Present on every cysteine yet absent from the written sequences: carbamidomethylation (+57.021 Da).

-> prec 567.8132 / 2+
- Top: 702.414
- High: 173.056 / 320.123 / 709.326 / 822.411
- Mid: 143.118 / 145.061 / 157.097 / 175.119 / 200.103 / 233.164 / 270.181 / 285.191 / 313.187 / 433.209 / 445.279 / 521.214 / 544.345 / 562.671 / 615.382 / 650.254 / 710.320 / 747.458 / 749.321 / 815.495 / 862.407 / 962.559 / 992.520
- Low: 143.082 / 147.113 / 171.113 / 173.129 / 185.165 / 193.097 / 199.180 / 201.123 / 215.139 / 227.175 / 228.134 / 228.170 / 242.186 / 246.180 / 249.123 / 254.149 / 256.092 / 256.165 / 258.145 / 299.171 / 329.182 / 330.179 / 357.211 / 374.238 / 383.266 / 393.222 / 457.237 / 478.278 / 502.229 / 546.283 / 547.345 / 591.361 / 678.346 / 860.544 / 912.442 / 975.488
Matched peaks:
143.118  AV-28 internal
145.061  a1
147.113  y1
171.113  AV internal
173.056  b1
173.129  IS-28 internal
200.103  AQ internal
201.123  IS internal
228.134  QV internal
228.170  y2-18
246.180  y2
258.145  SAV internal
299.171  VAQ internal
320.123  b2
329.182  SAVA internal
357.211  y3-17
374.238  y3
433.209  b3
445.279  y4
502.229  b4-18
544.345  y5
615.382  y6
702.414  y7
815.495  y8
962.559  y9
Sequence: (carb)-EFISAVAQVK [almost certain]
Modified residues: carbamylation on the N-terminus
Elemental formula: C51H83N13O16
Matched intensity: 53%
Cleavages seen: 9 of 9
Protein match: Protein furry homolog-like (FRYL, O94915)
Position in protein: 2916-2925
Species: Homo sapiens
Precursor neutral mass: 1133.612 Da
Order not shown by the fragments: none

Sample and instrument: Sample: Homo sapiens. Conditions of this sample: strain: NB4; material: cells; medium: RPMI-1640; method: label-free nanoLC-MS/MS, Q Exactive, Top10 HCD. The digest was prepared with trypsin. How were the ions fragmented? By HCD.